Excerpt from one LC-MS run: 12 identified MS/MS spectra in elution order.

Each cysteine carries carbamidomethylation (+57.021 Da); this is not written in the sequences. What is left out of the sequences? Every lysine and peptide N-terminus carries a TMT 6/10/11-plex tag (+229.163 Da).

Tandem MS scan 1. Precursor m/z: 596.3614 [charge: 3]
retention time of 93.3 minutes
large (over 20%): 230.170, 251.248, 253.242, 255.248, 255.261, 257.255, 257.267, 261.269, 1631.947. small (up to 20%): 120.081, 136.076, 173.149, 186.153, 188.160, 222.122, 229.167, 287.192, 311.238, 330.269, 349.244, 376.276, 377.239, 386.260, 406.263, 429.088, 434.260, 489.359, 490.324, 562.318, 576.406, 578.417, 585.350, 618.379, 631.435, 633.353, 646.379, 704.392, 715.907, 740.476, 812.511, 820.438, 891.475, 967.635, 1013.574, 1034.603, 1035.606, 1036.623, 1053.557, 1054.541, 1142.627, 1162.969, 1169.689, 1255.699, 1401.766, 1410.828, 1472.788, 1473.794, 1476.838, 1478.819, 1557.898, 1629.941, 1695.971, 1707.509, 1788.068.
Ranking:
1. FLQSDAYKK, probability 90%
Peak identities:
mz,ion
230.170,intact tag
376.276,y1
377.239,b1
820.438,b5
967.635,y4
349.244,a1
1410.828,y8
490.324,b2
618.379,b3
120.081,immonium F
585.350,y6^2
1169.689,y6
891.475,b6
1054.541,b7
136.076,immonium Y
Likely interfering peptide: GFQAALK, 2+, precursor 596.88. Ions: b2 434.260, y2 489.359, b3 562.318, y4 631.435, b4 633.353, b5 704.392

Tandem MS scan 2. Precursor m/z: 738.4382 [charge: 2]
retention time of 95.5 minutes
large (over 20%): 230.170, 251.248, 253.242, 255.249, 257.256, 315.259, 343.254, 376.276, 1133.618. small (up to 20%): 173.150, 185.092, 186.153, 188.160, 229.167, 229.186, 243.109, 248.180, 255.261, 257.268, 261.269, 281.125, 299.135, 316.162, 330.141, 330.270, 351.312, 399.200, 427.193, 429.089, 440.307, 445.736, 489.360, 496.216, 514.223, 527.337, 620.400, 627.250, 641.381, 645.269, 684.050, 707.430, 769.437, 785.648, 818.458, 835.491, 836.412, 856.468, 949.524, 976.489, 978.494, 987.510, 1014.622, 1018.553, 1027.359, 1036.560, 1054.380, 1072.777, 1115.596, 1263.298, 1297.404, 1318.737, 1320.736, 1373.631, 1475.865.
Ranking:
1. LPSNQSMIK, probability 99%
Peak identities:
mz,ion
230.170,intact tag
315.259,a1
343.254,b1
1133.618,y8
376.276,y1
1475.865,precursor
489.360,y2
707.430,y4
620.400,y3
299.135,int PSN
856.468,b6
427.193,int PSNQ
641.381,b4
1115.596,y8-18
835.491,y5
769.437,b5
949.524,y6
330.141,int SNQ
1036.560,y7
281.125,int PSN-18
818.458,y5-17
514.223,int PSNQS
645.269,int PSNQSM
987.510,b7
1018.553,y7-18
527.337,b3
440.307,b2

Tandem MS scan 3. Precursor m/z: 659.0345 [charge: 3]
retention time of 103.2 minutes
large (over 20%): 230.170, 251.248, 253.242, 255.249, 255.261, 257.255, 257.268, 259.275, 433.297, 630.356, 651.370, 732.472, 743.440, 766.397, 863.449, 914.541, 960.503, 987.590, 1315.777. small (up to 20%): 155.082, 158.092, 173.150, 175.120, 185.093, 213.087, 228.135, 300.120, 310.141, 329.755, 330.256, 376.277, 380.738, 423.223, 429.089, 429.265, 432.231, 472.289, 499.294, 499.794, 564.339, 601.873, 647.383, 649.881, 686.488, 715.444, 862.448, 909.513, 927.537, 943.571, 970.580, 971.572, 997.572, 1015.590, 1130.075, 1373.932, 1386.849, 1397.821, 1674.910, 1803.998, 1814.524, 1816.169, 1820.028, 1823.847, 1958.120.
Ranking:
1. RFNLPGTPPDSMGK, probability 99%
Peak identities:
mz,ion
987.590,a7
230.170,intact tag
863.449,y6
914.541,b6
651.370,y4
766.397,y5
960.503,y7
433.297,y2
630.356,b3-17
743.440,b4-17
647.383,b3
564.339,y3
429.265,b5^2
376.277,y1
300.120,int PDS
997.572,b7-18
310.141,int PPD
432.231,y6^2
499.294,b7-18^2
1015.590,b7
380.738,b4^2
423.223,y6-18^2

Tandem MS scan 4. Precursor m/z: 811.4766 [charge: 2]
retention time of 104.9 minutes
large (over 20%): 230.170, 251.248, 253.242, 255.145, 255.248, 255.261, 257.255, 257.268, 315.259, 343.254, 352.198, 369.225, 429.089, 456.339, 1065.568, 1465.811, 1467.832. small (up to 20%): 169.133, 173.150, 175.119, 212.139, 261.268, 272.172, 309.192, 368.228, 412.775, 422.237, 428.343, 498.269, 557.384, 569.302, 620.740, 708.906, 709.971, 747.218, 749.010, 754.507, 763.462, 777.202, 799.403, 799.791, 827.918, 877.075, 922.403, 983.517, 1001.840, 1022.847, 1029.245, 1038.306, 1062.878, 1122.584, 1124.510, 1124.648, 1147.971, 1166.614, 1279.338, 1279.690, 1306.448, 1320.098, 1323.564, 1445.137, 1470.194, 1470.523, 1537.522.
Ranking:
1. LITPVAGATAEPPR, probability 99%
Peak identities:
mz,ion
230.170,intact tag
343.254,b1
369.225,y3
315.259,a1
1065.568,y11
352.198,y3-17
456.339,b2
255.145,y2-17
557.384,b3
1279.690,y13
175.119,y1
428.343,a2
272.172,y2
1166.614,y12
498.269,y4
569.302,y5

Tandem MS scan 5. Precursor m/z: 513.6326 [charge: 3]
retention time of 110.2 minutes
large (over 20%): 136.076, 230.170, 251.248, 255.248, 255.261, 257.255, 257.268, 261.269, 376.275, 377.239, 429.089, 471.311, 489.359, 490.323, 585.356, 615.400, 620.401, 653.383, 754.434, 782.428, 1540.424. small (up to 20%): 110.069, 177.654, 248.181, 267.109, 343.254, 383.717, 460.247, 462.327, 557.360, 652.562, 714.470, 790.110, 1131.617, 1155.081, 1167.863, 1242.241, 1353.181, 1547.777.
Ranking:
1. FIYEHMIK, probability 99%
Peak identities:
mz,ion
230.170,intact tag
376.275,y1
490.323,b2
782.428,b4
377.239,b1
489.359,y2
136.076,immonium Y
754.434,a4
653.383,b3
620.401,y3
460.247,b5^2
462.327,a2

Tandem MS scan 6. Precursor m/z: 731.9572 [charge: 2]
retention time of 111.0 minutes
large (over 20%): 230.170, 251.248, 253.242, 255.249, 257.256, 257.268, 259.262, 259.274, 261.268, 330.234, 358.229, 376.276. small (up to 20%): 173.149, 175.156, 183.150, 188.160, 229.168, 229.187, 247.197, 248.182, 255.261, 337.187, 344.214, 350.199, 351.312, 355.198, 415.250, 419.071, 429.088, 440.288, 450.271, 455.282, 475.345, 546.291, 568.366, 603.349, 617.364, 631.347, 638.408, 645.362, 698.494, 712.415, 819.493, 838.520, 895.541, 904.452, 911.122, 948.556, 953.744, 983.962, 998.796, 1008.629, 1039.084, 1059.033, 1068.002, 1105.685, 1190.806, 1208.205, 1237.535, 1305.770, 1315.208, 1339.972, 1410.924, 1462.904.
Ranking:
1. QPLGSLYVK, probability 99%
Peak identities:
mz,ion
230.170,intact tag
330.234,a1
358.229,b1
376.276,y1
1462.904,precursor
638.408,y3
475.345,y2
1105.685,y8
895.541,y6
712.415,b5
1008.629,y7
838.520,y5
455.282,b2
568.366,b3

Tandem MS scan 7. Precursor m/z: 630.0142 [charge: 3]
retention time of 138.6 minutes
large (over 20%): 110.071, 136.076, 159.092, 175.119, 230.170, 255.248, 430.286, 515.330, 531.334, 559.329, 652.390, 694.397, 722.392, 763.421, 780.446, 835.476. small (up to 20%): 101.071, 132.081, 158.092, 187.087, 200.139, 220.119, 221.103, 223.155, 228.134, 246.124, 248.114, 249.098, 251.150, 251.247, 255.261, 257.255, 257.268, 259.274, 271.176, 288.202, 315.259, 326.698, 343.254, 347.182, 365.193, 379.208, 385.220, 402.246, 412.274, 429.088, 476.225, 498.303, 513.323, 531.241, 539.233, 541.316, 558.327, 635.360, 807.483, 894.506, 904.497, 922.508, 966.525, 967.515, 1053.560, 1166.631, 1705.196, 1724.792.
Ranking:
1. LSEYLSWQHLNLR, probability 99%
Peak identities:
mz,ion
559.329,b3
159.092,immonium W
722.392,b4
136.076,immonium Y
652.390,y5
515.330,y4
780.446,y6
110.071,immonium H
531.334,a3
694.397,a4
835.476,b5
175.119,y1
430.286,b2
763.421,y6-17
230.170,intact tag
922.508,b6
343.254,b1
402.246,y3
1053.560,y8
904.497,b6-18
223.155,int HL-28
251.150,int HL
807.483,a5
228.134,int LN
385.220,y3-17
966.525,y7
635.360,y5-17
315.259,a1
200.139,int LN-28
158.092,y1-17
541.316,b3-18
288.202,y2
101.071,immonium Q
326.698,y5^2
1166.631,y9
365.193,int HLN
412.274,b2-18
379.208,int QHL
498.303,y4-17
271.176,y2-17
539.233,int SWQH

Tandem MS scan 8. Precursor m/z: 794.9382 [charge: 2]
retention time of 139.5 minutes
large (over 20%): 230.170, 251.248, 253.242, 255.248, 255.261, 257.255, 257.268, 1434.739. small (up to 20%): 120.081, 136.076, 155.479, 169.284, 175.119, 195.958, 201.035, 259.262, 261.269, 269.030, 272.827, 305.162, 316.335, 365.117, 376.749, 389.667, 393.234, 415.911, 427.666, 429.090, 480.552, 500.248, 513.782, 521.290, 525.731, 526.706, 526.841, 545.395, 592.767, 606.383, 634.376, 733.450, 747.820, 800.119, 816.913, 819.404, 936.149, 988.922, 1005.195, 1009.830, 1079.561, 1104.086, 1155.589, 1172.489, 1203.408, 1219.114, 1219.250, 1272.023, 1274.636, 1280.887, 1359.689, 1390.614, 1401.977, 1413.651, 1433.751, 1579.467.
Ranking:
1. YQLVNSYGLFR, probability 90%
Peak identities:
mz,ion
230.170,intact tag
136.076,immonium Y
634.376,b3
305.162,y2-17
393.234,b1
521.290,b2
175.119,y1
120.081,immonium F
733.450,b4
606.383,a3

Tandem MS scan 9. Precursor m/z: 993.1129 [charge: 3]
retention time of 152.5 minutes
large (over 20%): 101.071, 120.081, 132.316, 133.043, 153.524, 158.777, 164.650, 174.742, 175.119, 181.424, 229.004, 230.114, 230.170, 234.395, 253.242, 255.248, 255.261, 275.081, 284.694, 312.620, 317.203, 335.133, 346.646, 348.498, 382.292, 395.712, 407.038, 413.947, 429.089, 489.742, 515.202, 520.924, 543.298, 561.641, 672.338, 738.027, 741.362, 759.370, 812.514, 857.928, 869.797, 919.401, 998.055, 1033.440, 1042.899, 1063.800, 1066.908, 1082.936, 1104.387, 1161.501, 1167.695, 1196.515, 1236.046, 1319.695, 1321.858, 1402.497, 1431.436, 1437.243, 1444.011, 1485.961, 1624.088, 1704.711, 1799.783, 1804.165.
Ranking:
1. SPEESCNQLTQFMFSFCQQSHR, probability 90%
Peak identities:
mz,ion
759.370,b5
672.338,b4
543.298,b3
317.203,b1
230.170,intact tag
1033.440,b7
175.119,y1
1196.515,y9
1161.501,b8
1799.783,y14-17
919.401,b6
101.071,immonium Q
741.362,b5-18
133.043,immonium C(cam)
120.081,immonium F

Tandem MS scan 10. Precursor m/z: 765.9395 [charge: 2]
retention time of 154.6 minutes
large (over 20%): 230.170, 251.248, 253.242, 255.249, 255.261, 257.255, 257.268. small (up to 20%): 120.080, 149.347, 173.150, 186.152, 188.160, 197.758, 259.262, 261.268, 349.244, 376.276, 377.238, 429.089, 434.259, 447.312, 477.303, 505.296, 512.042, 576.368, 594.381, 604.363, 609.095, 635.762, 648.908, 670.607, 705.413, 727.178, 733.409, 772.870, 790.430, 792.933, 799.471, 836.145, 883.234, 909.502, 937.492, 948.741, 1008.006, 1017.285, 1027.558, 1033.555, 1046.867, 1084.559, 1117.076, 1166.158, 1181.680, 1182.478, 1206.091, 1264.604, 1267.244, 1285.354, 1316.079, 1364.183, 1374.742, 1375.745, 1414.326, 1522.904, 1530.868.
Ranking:
1. FGAVEGFFAK, probability 99%
Peak identities:
mz,ion
230.170,intact tag
505.296,b3
733.409,b5
376.276,y1
349.244,a1
1530.868,precursor
434.259,b2
937.492,b7
909.502,y6-18
477.303,a3
377.238,b1
604.363,b4
790.430,b6
594.381,y3
447.312,y2
120.080,immonium F
1084.559,b8
576.368,y3-18
705.413,a5

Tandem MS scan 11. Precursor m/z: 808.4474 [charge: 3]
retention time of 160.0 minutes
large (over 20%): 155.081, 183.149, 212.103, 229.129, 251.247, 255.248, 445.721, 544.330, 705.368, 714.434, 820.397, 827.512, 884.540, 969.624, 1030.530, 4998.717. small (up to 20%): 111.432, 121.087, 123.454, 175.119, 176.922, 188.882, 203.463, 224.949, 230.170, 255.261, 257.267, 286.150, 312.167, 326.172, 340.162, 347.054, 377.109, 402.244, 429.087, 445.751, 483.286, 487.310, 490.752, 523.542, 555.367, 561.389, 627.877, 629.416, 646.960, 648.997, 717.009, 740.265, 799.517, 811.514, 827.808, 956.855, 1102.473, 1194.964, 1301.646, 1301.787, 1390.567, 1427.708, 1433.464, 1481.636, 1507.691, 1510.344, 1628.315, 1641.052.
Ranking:
1. GLSGIGLGLGPGGQPIDATMLNR, probability 90%
Peak identities:
mz,ion
714.434,b6
884.540,b8
1030.530,y9
705.368,y6
544.330,b4
820.397,y7
827.512,b7
212.103,int GPG
230.170,intact tag
175.119,y1
340.162,int PGGQ
799.517,a7
326.172,int PID
487.310,b3
402.244,y3

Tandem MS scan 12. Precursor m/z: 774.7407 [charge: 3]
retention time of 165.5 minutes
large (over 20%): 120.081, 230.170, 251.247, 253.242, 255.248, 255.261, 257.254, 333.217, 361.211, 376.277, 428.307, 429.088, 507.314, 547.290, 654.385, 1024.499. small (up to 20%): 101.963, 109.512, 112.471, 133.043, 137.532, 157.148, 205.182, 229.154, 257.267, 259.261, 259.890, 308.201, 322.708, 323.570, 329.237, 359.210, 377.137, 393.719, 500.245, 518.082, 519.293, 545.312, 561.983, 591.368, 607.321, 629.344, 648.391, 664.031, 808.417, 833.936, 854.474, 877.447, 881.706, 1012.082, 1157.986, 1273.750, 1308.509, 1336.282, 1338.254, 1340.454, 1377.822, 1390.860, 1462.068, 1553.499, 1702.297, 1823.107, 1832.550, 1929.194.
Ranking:
1. VVYGCSELFNAAQFMK, probability 99%
Peak identities:
mz,ion
230.170,intact tag
1024.499,b7
654.385,y3
120.081,immonium F
428.307,b2
507.314,y2
376.277,y1
329.237,b1
808.417,b5
648.391,b4
877.447,b6-18
591.368,b3
133.043,immonium C(cam)

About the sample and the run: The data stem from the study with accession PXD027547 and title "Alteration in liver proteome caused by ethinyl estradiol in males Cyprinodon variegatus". In terms of species, the sample is from Cyprinodon variegatus. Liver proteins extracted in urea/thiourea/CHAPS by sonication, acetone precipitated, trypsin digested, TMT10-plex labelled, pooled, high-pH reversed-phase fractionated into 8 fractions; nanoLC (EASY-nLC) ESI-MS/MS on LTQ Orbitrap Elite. Sample details: run type: fraction series; material: liver; sex: male; TMT mix: 5 ethinyl estradiol 100 ng/L pools and 5 solvent control (DMSO) pools; time: 7 days exposure. Enzymatic digestion was performed using trypsin. Instrument: LTQ Orbitrap Elite.